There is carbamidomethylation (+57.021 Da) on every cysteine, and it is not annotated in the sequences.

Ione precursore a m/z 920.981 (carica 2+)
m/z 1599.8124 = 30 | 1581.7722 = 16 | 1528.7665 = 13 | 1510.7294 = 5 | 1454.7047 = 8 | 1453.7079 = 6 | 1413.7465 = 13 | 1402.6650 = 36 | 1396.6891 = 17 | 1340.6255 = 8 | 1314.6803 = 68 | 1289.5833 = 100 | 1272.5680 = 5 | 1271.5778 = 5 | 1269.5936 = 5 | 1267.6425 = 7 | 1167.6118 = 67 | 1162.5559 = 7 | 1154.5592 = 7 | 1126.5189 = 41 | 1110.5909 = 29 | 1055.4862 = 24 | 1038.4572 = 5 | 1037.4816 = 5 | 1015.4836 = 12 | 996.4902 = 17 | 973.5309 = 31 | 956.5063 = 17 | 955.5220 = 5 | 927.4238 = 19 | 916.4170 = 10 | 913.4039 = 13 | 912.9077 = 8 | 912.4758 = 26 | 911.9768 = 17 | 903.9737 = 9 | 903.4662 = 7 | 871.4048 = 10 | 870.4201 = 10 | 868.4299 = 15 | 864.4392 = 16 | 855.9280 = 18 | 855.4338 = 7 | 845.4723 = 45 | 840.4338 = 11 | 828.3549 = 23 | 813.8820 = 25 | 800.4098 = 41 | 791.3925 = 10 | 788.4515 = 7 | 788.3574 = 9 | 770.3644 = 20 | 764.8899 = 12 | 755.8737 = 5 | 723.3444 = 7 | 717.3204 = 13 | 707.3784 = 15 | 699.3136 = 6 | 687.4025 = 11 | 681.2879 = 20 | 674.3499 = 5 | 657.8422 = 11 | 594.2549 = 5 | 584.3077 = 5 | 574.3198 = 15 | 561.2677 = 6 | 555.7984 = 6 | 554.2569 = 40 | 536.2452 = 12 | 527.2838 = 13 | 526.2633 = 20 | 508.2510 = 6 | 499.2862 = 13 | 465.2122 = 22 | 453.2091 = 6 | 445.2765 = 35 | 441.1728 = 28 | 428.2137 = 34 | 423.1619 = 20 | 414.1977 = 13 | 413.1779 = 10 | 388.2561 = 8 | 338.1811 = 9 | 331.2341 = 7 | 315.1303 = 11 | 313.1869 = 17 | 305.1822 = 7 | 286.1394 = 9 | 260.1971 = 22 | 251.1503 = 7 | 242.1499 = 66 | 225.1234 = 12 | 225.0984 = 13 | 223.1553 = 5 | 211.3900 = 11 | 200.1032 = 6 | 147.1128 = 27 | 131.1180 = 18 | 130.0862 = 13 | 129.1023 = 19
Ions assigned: y1-H2O = 129.1023, y1-NH3 = 130.0862, y1 = 147.1128, int(QA) = 200.1032, b2-NH3 = 225.1234, b2 = 242.1499, y2 = 260.1971, int(ADV) = 286.1394, b3 = 313.1869, int(QAD) = 315.1303, y3 = 331.2341, y4 = 388.2561, int(QADV) = 414.1977, b4 = 428.2137, y5 = 445.2765, a5 = 499.2862, b5 = 527.2838, y11 2+ = 555.7984, y6 = 574.3198, y12 2+ = 584.3077, y13 2+ = 657.8422, b6 = 674.3499, y7 = 687.4025, y14 2+ = 707.3784, b15 2+ = 755.8737, y15 2+ = 764.8899, y8 = 788.4515, b16 2+ = 791.3925, y16 2+ = 800.4098, a8 = 840.4338, y9 = 845.4723, y17-H2O 2+ = 855.4338, y17-NH3 2+ = 855.9280, y17 2+ = 864.4392, b8 = 868.4299, p-H2O 2+ = 911.9768, p-NH3 2+ = 912.4758, y10-H2O = 955.5220, y10-NH3 = 956.5063, y10 = 973.5309, b9 = 996.4902, y11 = 1110.5909, b11 = 1154.5592, y12 = 1167.6118, b12 = 1267.6425, y13 = 1314.6803, b13 = 1396.6891, y14 = 1413.7465, b14 = 1453.7079, b14 isotope = 1454.7047, b15 = 1510.7294, y15 = 1528.7665, b16 = 1581.7722, y16 = 1599.8124
Rank 1: IQADVFGHQGTLEGGALK
Confidence: firm, 99%
Runners-up: none
Chemical formula: C81H129N23O26 | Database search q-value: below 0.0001 | Protein match: Alanine--tRNA ligase (alaS, Q0K823) | Residues: 526-543 | Observed mass: 1839.947 Da | Stretches of unproven order: none

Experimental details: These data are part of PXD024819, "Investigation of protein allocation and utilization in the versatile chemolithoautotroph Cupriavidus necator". The origin of the sample is Cupriavidus necator H16. Recorded for this sample: strain: H16 (DSM 428); genome: GCA_000009285.2; material: whole cells; setting: chemostat steady state; medium: minimal medium, ammonium limitation (fructose carbon source); dilution rate: 0.20 per hour. The enzyme used for digestion was trypsin. How were the spectra acquired? On Q Exactive HF, using HCD.